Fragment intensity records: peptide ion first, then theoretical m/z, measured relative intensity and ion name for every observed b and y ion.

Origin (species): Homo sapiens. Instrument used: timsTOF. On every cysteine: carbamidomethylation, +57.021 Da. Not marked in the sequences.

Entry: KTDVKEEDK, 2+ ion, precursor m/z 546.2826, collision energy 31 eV
648.32;100 [y5]
963.46;89 [y8]
230.15;79 [b2]
345.18;57 [b3]
520.22;53 [y4]
862.42;47 [y7]
747.39;44 [y6]
830.43;43 [b7]
701.38;39 [b6]
572.34;38 [b5]
945.45;33 [b8]

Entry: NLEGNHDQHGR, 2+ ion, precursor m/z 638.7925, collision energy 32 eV
357.18;100 [b3]
1102.47;82 [b10]
497.26;75 [y4]
920.41;68 [y8]
369.20;60 [y3]
863.39;56 [y7]
1049.45;45 [y9]
749.34;26 [y6]
612.28;22 [y5]

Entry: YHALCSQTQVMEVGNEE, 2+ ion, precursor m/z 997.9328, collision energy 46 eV
547.24;100 [y5]
906.39;69 [y8]
448.17;60 [y4]
301.13;54 [b2]
277.10;46 [y2]
391.15;45 [y3]
1188.55;45 [b10]
1319.59;38 [b11]
676.28;37 [y6]
1034.45;37 [y9]
961.42;22 [b8]
1089.48;19 [b9]
1135.49;16 [y10]
645.28;7 [b5]
807.32;7 [y7]